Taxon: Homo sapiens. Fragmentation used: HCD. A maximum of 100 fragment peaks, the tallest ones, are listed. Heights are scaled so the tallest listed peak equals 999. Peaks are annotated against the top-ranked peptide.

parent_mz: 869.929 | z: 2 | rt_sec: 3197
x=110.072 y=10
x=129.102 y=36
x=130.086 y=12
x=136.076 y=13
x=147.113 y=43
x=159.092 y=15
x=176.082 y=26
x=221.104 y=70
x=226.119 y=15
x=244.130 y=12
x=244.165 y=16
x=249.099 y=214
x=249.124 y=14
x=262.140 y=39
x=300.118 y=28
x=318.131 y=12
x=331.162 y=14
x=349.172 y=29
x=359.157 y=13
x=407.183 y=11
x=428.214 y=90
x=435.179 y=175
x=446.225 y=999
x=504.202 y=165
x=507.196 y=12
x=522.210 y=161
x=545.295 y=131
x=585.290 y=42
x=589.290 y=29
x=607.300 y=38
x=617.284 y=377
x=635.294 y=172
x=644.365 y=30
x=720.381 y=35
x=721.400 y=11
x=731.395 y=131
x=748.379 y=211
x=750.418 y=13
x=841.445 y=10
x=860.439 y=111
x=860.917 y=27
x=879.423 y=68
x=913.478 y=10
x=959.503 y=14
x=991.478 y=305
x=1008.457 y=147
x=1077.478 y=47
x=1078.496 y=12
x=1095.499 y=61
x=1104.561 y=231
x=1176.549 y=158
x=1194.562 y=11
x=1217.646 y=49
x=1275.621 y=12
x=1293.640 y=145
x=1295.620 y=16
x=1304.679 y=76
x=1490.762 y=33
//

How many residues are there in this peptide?
15 residues in total.

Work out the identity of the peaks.
immonium H (110.072); y1-18 (129.102); y1-17 (130.086); y1 (147.113); immonium W (159.092); a2 (221.104); y2-18 (244.130); b2 (249.099); y2 (262.140); PSD internal (300.118); y3-18 (331.162); y3 (349.172); a3 (407.183); y4-18 (428.214); b3 (435.179); y4 (446.225); b4-18 (504.202); b4 (522.210); y5 (545.295); a5 (607.300); b5-18 (617.284); b5 (635.294); y6 (644.365); a6 (720.381); y7 (731.395); b6 (748.379); y8 (860.439); precursor-18(2+) (860.917); b7 (879.423); y9 (991.478); b8 (1008.457); b9-18 (1077.478); b9 (1095.499); y10 (1104.561); b10-18 (1176.549); b10 (1194.562); y11 (1217.646); b11-18 (1275.621); b11 (1293.640); y12 (1304.679); y13 (1490.762)

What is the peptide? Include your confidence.
[Gln->pyro-Glu]-QHWSLIMESVVPSDK - 0.99

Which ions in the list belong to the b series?
b2, b3, b4, b5, b6, b7, b8, b9, b10 and b11.

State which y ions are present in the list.
y1, y2, y3, y4, y5, y6, y7, y8, y9, y10, y11, y12 and y13.

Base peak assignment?
The signal at m/z 446.225 corresponds to y4, namely the last 4 residues (PSDK), charge 1+.